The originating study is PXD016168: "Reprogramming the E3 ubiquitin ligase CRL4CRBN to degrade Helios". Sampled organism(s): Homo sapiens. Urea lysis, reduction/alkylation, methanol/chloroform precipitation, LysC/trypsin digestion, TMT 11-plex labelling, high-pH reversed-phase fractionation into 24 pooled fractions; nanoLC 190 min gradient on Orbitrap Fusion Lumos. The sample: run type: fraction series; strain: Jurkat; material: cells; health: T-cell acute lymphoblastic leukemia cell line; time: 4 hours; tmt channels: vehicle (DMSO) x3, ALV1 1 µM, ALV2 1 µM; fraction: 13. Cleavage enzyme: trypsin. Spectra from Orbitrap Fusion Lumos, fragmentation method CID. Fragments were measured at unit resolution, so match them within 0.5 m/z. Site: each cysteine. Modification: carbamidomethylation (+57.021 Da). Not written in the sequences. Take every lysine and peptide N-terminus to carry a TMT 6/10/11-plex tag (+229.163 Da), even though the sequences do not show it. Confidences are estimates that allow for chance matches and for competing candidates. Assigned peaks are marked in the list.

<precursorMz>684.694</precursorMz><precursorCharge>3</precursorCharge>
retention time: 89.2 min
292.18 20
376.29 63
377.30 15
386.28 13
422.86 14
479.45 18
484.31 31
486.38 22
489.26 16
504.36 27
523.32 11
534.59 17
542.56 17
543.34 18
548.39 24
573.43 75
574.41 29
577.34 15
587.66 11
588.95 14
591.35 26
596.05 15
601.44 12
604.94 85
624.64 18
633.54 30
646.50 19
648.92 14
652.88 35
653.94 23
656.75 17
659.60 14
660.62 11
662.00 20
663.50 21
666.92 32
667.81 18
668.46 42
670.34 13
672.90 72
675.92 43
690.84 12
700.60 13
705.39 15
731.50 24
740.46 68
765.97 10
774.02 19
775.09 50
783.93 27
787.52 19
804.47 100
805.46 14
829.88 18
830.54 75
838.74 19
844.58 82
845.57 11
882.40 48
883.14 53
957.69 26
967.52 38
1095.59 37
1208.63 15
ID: no peptide assigned